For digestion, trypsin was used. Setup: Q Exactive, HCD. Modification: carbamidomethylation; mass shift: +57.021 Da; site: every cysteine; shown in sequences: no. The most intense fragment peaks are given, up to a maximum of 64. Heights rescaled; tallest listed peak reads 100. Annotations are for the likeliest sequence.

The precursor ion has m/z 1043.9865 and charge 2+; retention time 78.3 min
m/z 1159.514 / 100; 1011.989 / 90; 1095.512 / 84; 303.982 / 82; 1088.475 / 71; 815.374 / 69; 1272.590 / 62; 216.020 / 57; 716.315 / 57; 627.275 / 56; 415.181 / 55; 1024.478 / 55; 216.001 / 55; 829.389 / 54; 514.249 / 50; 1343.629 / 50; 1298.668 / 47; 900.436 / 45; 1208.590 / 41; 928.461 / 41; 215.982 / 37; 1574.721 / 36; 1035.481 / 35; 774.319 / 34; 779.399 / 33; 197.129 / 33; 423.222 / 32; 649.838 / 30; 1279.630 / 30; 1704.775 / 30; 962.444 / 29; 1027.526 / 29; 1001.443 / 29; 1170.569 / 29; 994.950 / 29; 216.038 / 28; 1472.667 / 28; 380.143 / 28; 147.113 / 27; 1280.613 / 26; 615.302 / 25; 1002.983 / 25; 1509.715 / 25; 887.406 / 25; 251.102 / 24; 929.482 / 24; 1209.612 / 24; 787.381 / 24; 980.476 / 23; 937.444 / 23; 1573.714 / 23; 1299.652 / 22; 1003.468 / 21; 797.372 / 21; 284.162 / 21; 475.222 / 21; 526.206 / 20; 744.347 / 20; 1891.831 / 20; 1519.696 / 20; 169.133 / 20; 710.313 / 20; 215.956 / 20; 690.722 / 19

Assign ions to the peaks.
147.11 is y1+, 423.22 is y3+, 627.28 is y5+, 774.32 is y6+, 887.41 is y7+, 1001.44 is y8+, 1088.48 is y9+, 1159.51 is y10+, 1272.59 is y11+, 1343.63 is y12+, 1472.67 is y13+, 1573.71 is y14+, 787.38 is y14++, 197.13 is b2+, 284.16 is b3+, 514.25 is b5+, 615.30 is b6+, 744.35 is b7+, 815.37 is b8+, 928.46 is b9+, 710.31 is y6-CH4SO+, 937.44 is y8-CH4SO+, 1024.48 is y9-CH4SO+, 1095.51 is y10-CH4SO+, 1279.63 is y12-CH4SO+, 797.37 is b8-H2O+, 169.13 is a2+, 1011.99 is p-CH4SO++, 1035.48 is p-NH3++, 415.18 is internal-PSTE, 1574.72 is y14+ iso1

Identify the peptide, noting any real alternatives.
VPSTETEALASNLM(ox)GM(ox)FEK (almost certain)